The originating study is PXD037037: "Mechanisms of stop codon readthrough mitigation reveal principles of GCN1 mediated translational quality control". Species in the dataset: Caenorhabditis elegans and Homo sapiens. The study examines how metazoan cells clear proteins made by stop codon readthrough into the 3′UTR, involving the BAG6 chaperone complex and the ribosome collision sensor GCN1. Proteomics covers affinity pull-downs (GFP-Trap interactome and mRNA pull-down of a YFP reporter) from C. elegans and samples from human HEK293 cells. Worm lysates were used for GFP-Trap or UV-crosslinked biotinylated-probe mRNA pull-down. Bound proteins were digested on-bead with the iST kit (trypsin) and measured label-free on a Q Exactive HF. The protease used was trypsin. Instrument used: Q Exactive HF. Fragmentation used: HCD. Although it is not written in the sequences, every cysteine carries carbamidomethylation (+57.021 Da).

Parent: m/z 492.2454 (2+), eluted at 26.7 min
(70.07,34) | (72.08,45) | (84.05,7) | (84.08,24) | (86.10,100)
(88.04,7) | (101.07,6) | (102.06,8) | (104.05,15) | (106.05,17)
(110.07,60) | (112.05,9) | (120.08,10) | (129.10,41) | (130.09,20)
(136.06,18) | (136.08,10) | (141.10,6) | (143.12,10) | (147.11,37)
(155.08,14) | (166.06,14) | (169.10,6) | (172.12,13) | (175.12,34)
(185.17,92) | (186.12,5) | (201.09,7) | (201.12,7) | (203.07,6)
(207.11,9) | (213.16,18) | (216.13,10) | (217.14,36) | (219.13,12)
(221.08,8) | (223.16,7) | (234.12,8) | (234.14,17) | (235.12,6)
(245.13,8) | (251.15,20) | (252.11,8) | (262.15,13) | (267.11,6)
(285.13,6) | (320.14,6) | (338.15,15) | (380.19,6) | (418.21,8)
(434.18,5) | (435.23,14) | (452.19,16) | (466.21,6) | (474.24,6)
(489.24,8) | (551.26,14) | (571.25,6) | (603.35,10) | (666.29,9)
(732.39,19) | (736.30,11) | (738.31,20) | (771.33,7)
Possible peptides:
1. LVEAHNVDS [good]
Modified residues: none | Precursor error: +4.3 ppm | Observed mass: 982.476 Da | Stretches of unproven order: L1-V2, E3-A4, H5-V7
Fragment matches:
y1	106.05
y2	221.08
y5	571.25
y7	771.33
b2	213.16
y1-H2O	88.04
y2-H2O	203.07
a2	185.17
int(EAH-H2O)	320.14
int(EAH)	338.15
int(EAHN)	452.19
int(HNVD)	466.21
immonium V	72.08
immonium E-H2O	84.05
immonium L/I	86.10
immonium E	102.06
immonium H	110.07